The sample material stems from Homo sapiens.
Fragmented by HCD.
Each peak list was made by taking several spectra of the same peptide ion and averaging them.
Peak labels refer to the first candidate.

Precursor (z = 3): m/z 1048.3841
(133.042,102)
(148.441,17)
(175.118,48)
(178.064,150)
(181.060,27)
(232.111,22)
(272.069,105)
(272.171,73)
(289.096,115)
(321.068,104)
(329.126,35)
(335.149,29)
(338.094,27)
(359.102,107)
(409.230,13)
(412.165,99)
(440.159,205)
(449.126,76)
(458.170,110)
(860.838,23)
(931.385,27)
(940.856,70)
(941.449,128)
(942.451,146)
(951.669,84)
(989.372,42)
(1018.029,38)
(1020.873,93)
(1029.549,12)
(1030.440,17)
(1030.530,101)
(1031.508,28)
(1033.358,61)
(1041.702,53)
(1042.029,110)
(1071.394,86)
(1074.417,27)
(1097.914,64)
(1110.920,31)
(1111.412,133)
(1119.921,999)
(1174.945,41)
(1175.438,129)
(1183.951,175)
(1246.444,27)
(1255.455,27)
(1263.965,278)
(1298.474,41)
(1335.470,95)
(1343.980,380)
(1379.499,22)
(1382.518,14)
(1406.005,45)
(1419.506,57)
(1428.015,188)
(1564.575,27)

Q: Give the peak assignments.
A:
y1	175.118
y2	272.171
y3	409.230
y7	931.385
y12	1564.575
y13 2+	860.838
y14 2+	940.856
y15 2+	1020.873
y16 2+	1071.394
y17 2+	1119.921
y18 2+	1183.951
y19 2+	1263.965
y20 2+	1343.980
y21 2+	1379.499
y22 2+	1428.015
b2	289.096
y17-H2O 2+	1110.920
y17-NH3 2+	1111.412
y18-H2O 2+	1174.945
y18-NH3 2+	1175.438
y19-NH3 2+	1255.455
y20-NH3 2+	1335.470
y22-NH3 2+	1419.506
b2-NH3	272.069
b4-NH3	440.159
b16-H2O 2+	1033.358
a1	133.042
int C(+57.02)C(+57.02)	321.068
int PAC(+57.02)	329.126
int C(+57.02)C(+57.02)Q	449.126

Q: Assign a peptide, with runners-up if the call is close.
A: C(+57.02)QPAC(+57.02)C(+57.02)QPTC(+57.02)C(+57.02)RPSC(+57.02)C(+57.02)ETTC(+57.02)C(+57.02)HPR (99%)

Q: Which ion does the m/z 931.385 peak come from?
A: The ion y7 accounts for m/z 931.385: the last 7 residues (TTCCHPR), charge 1+.